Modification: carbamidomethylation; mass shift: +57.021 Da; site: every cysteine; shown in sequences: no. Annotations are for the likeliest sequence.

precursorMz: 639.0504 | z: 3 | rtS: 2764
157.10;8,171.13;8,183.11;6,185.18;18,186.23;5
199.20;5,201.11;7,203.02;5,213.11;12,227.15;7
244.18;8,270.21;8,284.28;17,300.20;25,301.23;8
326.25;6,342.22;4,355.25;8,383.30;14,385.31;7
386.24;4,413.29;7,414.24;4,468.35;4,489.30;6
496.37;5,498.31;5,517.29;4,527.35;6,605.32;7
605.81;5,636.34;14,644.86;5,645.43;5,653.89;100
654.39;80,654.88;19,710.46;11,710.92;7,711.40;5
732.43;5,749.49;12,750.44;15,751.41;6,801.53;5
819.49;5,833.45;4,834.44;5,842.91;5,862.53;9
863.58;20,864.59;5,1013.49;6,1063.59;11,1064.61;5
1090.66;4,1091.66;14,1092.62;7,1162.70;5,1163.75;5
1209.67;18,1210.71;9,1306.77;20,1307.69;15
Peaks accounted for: b2 = 171.13, y2-NH3 = 227.15, y2 = 244.18, b3 = 284.28, b4 = 383.30, b5 = 496.37, y8-H2O²⁺ = 498.31, y10²⁺ = 605.32, y5 = 636.34, y11-H2O²⁺ = 644.86, y11²⁺ = 653.89, y12²⁺ = 710.46, y8 = 1013.49, y10 = 1209.67, y10 13C = 1210.71, y11 = 1306.77, y11 13C = 1307.69
Peptide call: LGIVILPPVTEFYTKPK (confident)
Mods: none
Calculated mass: 1914.1230 Da
Bonds covered: 9 of 16
From protein: Flavin prenyltransferase UbiX (ubiX, A9A5F6)
Species: Nitrosopumilus maritimus
Measured neutral mass: 1914.129 Da
Stretches of unproven order: L1-G2, P8-V9, T10-F12, Y13-K15, P16-K17

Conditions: Sample organism: Nitrosopumilus maritimus SCM1. The sample: strain: SCM1; material: whole cells; medium: trace metal clean medium with 1 mM ammonia. Digested with trypsin. Measurements were performed with Orbitrap Fusion as the instrument. Low-resolution MS/MS; allow 0.5 m/z on fragment masses.